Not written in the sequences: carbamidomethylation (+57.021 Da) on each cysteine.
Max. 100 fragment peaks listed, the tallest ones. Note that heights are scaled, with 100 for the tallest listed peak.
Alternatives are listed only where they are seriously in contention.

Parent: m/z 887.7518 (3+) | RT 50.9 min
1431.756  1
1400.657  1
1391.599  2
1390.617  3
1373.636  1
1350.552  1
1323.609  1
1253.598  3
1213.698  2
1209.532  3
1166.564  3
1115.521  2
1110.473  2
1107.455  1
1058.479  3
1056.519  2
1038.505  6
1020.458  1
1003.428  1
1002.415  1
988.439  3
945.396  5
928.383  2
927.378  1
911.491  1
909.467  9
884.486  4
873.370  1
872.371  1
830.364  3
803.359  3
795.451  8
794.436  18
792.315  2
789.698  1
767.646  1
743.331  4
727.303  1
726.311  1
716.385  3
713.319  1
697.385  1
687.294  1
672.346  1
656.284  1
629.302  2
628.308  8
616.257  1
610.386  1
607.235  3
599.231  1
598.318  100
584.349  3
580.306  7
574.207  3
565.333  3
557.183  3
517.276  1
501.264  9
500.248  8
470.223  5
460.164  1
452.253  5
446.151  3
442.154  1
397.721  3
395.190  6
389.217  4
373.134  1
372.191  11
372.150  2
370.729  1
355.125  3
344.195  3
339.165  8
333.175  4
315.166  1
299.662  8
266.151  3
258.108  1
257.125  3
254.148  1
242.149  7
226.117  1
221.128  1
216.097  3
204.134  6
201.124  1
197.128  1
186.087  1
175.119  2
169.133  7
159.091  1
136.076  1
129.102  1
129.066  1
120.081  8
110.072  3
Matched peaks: 204.134 y2 | 333.175 y3 | 501.264 y5 | 598.318 y6 | 299.662 y6++ | 697.385 y7 | 794.436 y8 | 397.721 y8++ | 909.467 y9 | 1038.505 y10 | 1166.564 y11 | 1253.598 y12 | 1400.657 y13 | 389.217 b3 | 517.276 b4 | 129.102 y1-H2O | 315.166 y3-H2O | 580.306 y6-H2O | 372.191 b3-NH3 | 500.248 b4-NH3 | 628.308 b5-NH3 | 743.331 b6-NH3 | 830.364 b7-NH3 | 945.396 b8-NH3 | 1058.479 b9-NH3 | 1390.617 b12-NH3 | 169.133 internal-PV-CO | 186.087 internal-GQ | 197.128 internal-PV | 216.097 internal-SQ | 242.149 internal-LQ | 257.125 internal-QQ | 258.108 internal-QE | 266.151 internal-PPA | 355.125 internal-QED-H2O | 372.150 internal-QQD | 373.134 internal-QED | 395.190 internal-PPAE | 446.151 internal-QDSD | 460.164 internal-SQED | 120.081 imm(F)
Proposed peptide: QFLQQDSDLGQFSQEDPVPPAEGK via the M+1 peak - 70% / QFLQQDSDLGQ(deam)FSQEDPVPPAEGK - 10% / QFLQQ(deam)DSDLGQFSQEDPVPPAEGK - 10%
Source protein: Protein TESPA1 (TESPA1, A2RU30)
Protein positions: 328-351
Taxon: Homo sapiens
Measured neutral mass: 2660.234 Da (M+1 peak)

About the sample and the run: Source species: Homo sapiens. Proteins were proteolysed with trypsin. Spectra were acquired by HCD fragmentation.